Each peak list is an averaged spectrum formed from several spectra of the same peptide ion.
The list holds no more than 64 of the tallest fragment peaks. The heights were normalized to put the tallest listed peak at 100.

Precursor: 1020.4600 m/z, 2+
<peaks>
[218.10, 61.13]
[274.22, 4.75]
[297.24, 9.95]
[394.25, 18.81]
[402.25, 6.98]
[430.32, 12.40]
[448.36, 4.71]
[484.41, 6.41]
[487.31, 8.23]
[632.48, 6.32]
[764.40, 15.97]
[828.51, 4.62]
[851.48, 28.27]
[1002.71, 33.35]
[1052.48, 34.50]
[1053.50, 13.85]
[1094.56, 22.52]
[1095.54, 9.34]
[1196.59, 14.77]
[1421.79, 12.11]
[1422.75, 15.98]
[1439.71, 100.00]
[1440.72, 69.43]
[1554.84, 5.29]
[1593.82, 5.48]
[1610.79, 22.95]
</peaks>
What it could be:
* GC(+57.02)LVGNPFTDQSNFDGPSK 90%
Molecular formula: C87H130N24O31S | Explained intensity: 73% | Order not fixed by the main ion series: G1-C2, L3-V4, P7-T9, D10-Q11, N13-K19
Interpreted peaks: 218.10 -> b2 | 402.25 -> a4 | 430.32 -> b4 | 487.31 -> b5 | 632.48 -> y6-H2O | 764.40 -> y7 | 828.51 -> b8-NH3 | 851.48 -> y8 | 1094.56 -> y10 | 1095.54 -> y10 isotope | 1421.79 -> y13-H2O | 1422.75 -> y13-NH3 | 1439.71 -> y13 | 1440.72 -> y13 isotope | 1593.82 -> y15-NH3 | 1610.79 -> y15

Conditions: The origin of the sample is Zea mays. Peptide fragmentation: HCD. Fragment masses are of low resolution, good to about 0.5 m/z.